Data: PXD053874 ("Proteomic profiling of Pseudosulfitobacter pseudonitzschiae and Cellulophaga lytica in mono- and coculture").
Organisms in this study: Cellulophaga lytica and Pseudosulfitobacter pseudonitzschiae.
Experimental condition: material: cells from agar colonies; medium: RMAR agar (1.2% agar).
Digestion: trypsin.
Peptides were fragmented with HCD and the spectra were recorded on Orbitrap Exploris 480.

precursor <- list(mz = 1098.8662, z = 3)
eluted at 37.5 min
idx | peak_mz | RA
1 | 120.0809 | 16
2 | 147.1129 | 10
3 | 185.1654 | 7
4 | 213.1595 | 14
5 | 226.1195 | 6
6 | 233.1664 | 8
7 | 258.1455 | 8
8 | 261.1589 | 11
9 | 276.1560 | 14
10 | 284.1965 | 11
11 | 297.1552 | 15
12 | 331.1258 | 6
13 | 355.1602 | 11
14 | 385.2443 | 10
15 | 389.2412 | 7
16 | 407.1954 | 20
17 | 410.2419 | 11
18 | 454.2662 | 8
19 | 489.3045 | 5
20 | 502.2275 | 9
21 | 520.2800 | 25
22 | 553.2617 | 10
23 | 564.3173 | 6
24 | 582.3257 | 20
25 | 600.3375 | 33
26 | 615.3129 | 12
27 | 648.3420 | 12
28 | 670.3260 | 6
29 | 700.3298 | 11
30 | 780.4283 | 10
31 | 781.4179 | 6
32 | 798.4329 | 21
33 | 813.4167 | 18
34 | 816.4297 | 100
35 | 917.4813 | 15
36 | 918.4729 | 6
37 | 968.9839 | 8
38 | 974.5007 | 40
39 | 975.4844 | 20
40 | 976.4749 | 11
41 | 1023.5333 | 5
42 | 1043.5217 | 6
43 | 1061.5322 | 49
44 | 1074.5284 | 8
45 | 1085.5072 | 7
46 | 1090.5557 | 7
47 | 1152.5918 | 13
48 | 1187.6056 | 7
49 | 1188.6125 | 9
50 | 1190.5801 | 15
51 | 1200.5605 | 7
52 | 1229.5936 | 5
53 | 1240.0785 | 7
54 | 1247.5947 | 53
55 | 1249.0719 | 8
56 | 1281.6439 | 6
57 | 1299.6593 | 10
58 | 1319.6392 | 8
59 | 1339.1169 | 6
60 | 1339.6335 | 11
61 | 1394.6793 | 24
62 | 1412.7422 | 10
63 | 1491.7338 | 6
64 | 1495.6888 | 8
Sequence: VLATSQPTPQEFIGTNDTFGESGTPAQLMEK - 99%
Molecular formula: C143H224N36O51S
Theoretical neutral mass: 3293.5762 Da
Mass error: +0.2 ppm
Backbone bonds with an ion: 22 of 30
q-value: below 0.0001
Species: Cellulophaga lytica
Peaks accounted for: 120.0809 (Imm-F), 147.1129 (y1), 185.1654 (a2), 213.1595 (b2), 226.1195 (int(QP)), 233.1664 (int(FI-CO)), 258.1455 (y2-H2O), 261.1589 (int(FI)), 276.1560 (y2), 284.1965 (b3), 297.1552 (int(PAQ)), 331.1258 (int(TND)), 355.1602 (int(PQE)), 385.2443 (b4), 407.1954 (y3), 410.2419 (int(PAQL)), 454.2662 (b5-H2O), 502.2275 (int(PQEF)), 520.2800 (y4), 553.2617 (int(PTPQE)), 582.3257 (b6-H2O), 600.3375 (b6), 615.3129 (int(PQEFI)), 648.3420 (y5), 670.3260 (int(PAQLME)), 700.3298 (int(PTPQEF)), 780.4283 (b8-H2O), 781.4179 (b8-NH3), 798.4329 (b8), 816.4297 (y7), 917.4813 (y8), 974.5007 (y9), 1023.5333 (b10), 1043.5217 (y10-H2O), 1061.5322 (y10), 1152.5918 (b11), 1190.5801 (y11), 1200.5605 (y22^2+), 1229.5936 (y12-H2O), 1240.0785 (y23-H2O^2+), 1247.5947 (y12), 1249.0719 (y23^2+), 1281.6439 (b12-H2O), 1299.6593 (b12), 1339.1169 (y25-H2O^2+), 1339.6335 (y25-NH3^2+), 1394.6793 (y13), 1412.7422 (b13)